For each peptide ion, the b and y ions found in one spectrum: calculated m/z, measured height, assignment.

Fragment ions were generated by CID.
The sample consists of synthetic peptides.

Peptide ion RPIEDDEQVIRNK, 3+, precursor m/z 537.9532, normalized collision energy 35
| 1082.511 | 70 | b9
| 983.443 | 360 | b8
| 886.510 | 20 | y7
| 855.384 | 400 | b7
| 757.468 | 170 | y6
| 733.373 | 440 | b12^2+
| 728.376 | 360 | y12^2+
| 726.342 | 1000 | b6
| 679.849 | 140 | y11^2+
| 676.352 | 240 | b11^2+
| 629.409 | 580 | y5
| 623.307 | 30 | y10^2+
| 611.315 | 490 | b5
| 598.301 | 30 | b10^2+
| 558.786 | 120 | y9^2+
| 541.759 | 10 | b9^2+
| 530.341 | 810 | y4
| 501.272 | 570 | y8^2+
| 496.288 | 230 | b4
| 492.225 | 370 | b8^2+
| 443.759 | 650 | y7^2+
| 428.196 | 240 | b7^2+
| 417.257 | 300 | y3
| 379.238 | 120 | y6^2+
| 367.245 | 160 | b3
| 363.674 | 30 | b6^2+
| 315.208 | 100 | y5^2+
| 306.161 | 30 | b5^2+
| 265.674 | 40 | y4^2+
| 261.156 | 80 | y2
| 254.161 | 100 | b2
| 209.132 | 40 | y3^2+

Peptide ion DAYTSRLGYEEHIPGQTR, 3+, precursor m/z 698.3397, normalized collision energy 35
| 1422.628 | 10 | b12
| 1286.612 | 70 | y11
| 1285.570 | 110 | b11
| 1156.527 | 50 | b10
| 1027.484 | 20 | b9
| 953.974 | 30 | y16^2+
| 937.485 | 20 | y8
| 872.442 | 80 | y15^2+
| 864.421 | 20 | b8
| 821.918 | 30 | y14^2+
| 808.442 | 40 | y7
| 807.400 | 20 | b7
| 768.360 | 420 | b13^2+
| 711.818 | 660 | b12^2+
| 671.383 | 120 | y6
| 643.810 | 20 | y11^2+
| 558.299 | 1000 | y5
| 469.246 | 20 | y8^2+
| 461.247 | 20 | y4
| 404.725 | 10 | y7^2+

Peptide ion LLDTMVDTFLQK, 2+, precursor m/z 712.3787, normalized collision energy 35
| 1277.645 | 130 | b11
| 1197.582 | 540 | y10
| 1149.586 | 80 | b10
| 1082.555 | 210 | y9
| 1036.502 | 110 | b9
| 981.507 | 280 | y8
| 889.434 | 110 | b8
| 850.467 | 1000 | y7
| 788.386 | 100 | b7
| 751.398 | 670 | y6
| 673.359 | 340 | b6
| 655.837 | 130 | y11^2+
| 636.372 | 150 | y5
| 599.295 | 60 | y10^2+
| 574.291 | 460 | b5
| 535.324 | 200 | y4
| 443.250 | 140 | b4
| 388.255 | 100 | y3
| 342.202 | 120 | b3
| 275.171 | 40 | y2
| 227.175 | 70 | b2

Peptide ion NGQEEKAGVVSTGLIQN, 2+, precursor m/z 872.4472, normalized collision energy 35
| 1483.775 | 430 | b15
| 1444.764 | 50 | y14
| 1370.691 | 200 | b14
| 1315.722 | 70 | y13
| 1257.607 | 50 | b13
| 1200.585 | 190 | b12
| 1186.679 | 90 | y12
| 1099.538 | 220 | b11
| 1058.584 | 140 | y11
| 1012.506 | 1000 | b10
| 987.547 | 120 | y10
| 930.525 | 50 | y9
| 913.437 | 590 | b9
| 831.457 | 500 | y8
| 815.426 | 150 | y16^2+
| 814.369 | 160 | b8
| 806.420 | 480 | b16^2+
| 786.915 | 70 | y15^2+
| 757.348 | 240 | b7
| 742.391 | 230 | b15^2+
| 732.389 | 740 | y7
| 722.886 | 20 | y14^2+
| 686.310 | 270 | b6
| 645.357 | 190 | y6
| 629.307 | 60 | b13^2+
| 600.796 | 90 | b12^2+
| 558.215 | 70 | b5
| 544.309 | 80 | y5
| 487.287 | 20 | y4
| 429.173 | 50 | b4
| 374.203 | 90 | y3
| 300.130 | 20 | b3
| 261.119 | 60 | y2

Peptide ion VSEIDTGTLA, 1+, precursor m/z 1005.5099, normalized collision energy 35
| 916.462 | 1000 | b9
| 819.409 | 20 | y8
| 803.378 | 270 | b8
| 702.330 | 40 | b7
| 690.367 | 30 | y7
| 645.309 | 50 | b6
| 577.283 | 30 | y6
| 544.261 | 20 | b5
| 462.256 | 30 | y5

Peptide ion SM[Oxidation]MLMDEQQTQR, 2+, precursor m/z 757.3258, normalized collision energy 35
| 1339.533 | 150 | b11
| 1279.577 | 160 | y10
| 1211.474 | 110 | b10
| 1148.536 | 280 | y9
| 1110.426 | 270 | b9
| 1035.452 | 700 | y8
| 982.368 | 210 | b8
| 904.412 | 1000 | y7
| 854.309 | 160 | b7
| 789.385 | 360 | y6
| 725.267 | 390 | b6
| 713.810 | 90 | y11^2+
| 660.342 | 350 | y5
| 640.292 | 180 | y10^2+
| 610.240 | 260 | b5
| 574.772 | 10 | y9^2+
| 532.284 | 400 | y4
| 518.230 | 30 | y8^2+
| 479.199 | 190 | b4
| 404.225 | 410 | y3
| 366.115 | 200 | b3
| 303.178 | 130 | y2
| 235.075 | 40 | b2

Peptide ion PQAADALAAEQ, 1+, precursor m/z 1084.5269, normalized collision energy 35
| 938.458 | 1000 | b10
| 859.416 | 40 | y9
| 809.415 | 390 | b9
| 738.378 | 300 | b8
| 717.341 | 20 | y7
| 667.341 | 190 | b7
| 602.314 | 60 | y6
| 554.257 | 100 | b6
| 531.277 | 10 | y5
| 483.220 | 360 | b5
| 368.193 | 70 | b4

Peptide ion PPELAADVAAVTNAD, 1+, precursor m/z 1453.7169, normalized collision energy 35
| 1356.664 | 80 | y14
| 1320.679 | 530 | b14
| 1259.611 | 10 | y13
| 1249.642 | 320 | b13
| 1135.599 | 270 | b12
| 1034.552 | 940 | b11
| 946.448 | 20 | y10
| 935.483 | 670 | b10
| 875.411 | 10 | y9
| 864.446 | 510 | b9
| 793.409 | 320 | b8
| 760.384 | 20 | y8
| 694.341 | 1000 | b7
| 579.314 | 310 | b6
| 508.277 | 250 | b5
| 437.239 | 90 | b4

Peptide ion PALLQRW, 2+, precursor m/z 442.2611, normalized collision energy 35
| 786.462 | 270 | y6
| 715.425 | 1000 | y5
| 679.425 | 70 | b6
| 602.341 | 750 | y4
| 523.324 | 40 | b5
| 489.257 | 560 | y3
| 395.265 | 140 | b4
| 393.735 | 30 | y6^2+
| 361.198 | 110 | y2
| 358.216 | 20 | y5^2+
| 340.216 | 250 | b6^2+
| 282.181 | 390 | b3
| 205.097 | 50 | y1
| 169.097 | 490 | b2

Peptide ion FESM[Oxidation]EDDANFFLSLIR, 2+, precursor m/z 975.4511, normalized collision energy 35
| 1775.783 | 150 | b15
| 1673.784 | 70 | y14
| 1662.699 | 60 | b14
| 1586.752 | 50 | y13
| 1549.615 | 50 | b13
| 1462.583 | 310 | b12
| 1439.717 | 290 | y12
| 1349.499 | 140 | b11
| 1310.674 | 350 | y11
| 1202.431 | 310 | b10
| 1195.647 | 340 | y10
| 1080.620 | 390 | y9
| 1055.362 | 120 | b9
| 1009.583 | 530 | y8
| 941.319 | 190 | b8
| 901.917 | 50 | y15^2+
| 895.540 | 470 | y7
| 870.282 | 240 | b7
| 837.396 | 740 | y14^2+
| 793.880 | 130 | y13^2+
| 755.255 | 170 | b6
| 748.472 | 910 | y6
| 720.362 | 40 | y12^2+
| 655.841 | 20 | y11^2+
| 640.228 | 90 | b5
| 601.403 | 630 | y5
| 598.327 | 30 | y10^2+
| 511.186 | 70 | b4
| 488.319 | 1000 | y4
| 401.287 | 190 | y3
| 364.150 | 50 | b3
| 288.203 | 50 | y2
| 277.118 | 10 | b2

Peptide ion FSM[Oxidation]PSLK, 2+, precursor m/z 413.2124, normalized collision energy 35
| 679.312 | 260 | b6
| 678.349 | 610 | y6
| 591.317 | 1000 | y5
| 566.228 | 120 | b5
| 444.282 | 900 | y4
| 382.143 | 260 | b3
| 347.229 | 30 | y3
| 339.678 | 80 | y6^2+
| 296.162 | 80 | y5^2+
| 260.197 | 50 | y2
| 235.108 | 380 | b2
| 147.113 | 60 | y1

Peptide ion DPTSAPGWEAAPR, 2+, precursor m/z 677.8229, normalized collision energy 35
| 1142.559 | 10 | y11
| 1083.474 | 60 | b11
| 1041.511 | 80 | y10
| 1012.437 | 30 | b10
| 954.479 | 140 | y9
| 941.400 | 20 | b9
| 883.442 | 1000 | y8
| 812.357 | 40 | b8
| 786.389 | 30 | y7
| 729.368 | 10 | y6
| 620.309 | 20 | y12^2+
| 571.783 | 30 | y11^2+
| 569.257 | 10 | b6
| 543.289 | 50 | y5
| 477.743 | 20 | y9^2+
| 472.204 | 210 | b5
| 442.225 | 60 | y8^2+
| 414.246 | 30 | y4
| 401.167 | 20 | b4
| 365.188 | 40 | y6^2+
| 343.209 | 30 | y3
| 314.135 | 30 | b3
| 272.172 | 50 | y2

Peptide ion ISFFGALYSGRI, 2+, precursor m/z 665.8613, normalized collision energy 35
| 1217.631 | 50 | y11
| 1199.621 | 20 | b11
| 1130.599 | 120 | y10
| 1043.520 | 10 | b10
| 986.498 | 50 | b9
| 983.531 | 280 | y9
| 899.466 | 140 | b8
| 836.462 | 640 | y8
| 779.441 | 180 | y7
| 736.403 | 240 | b7
| 708.404 | 440 | y6
| 623.319 | 150 | b6
| 609.319 | 40 | y11^2+
| 600.314 | 1000 | b11^2+
| 595.320 | 870 | y5
| 565.803 | 180 | y10^2+
| 552.282 | 40 | b5
| 495.260 | 80 | b4
| 492.269 | 160 | y9^2+
| 432.257 | 410 | y4
| 348.192 | 40 | b3
| 345.224 | 170 | y3
| 288.203 | 20 | y2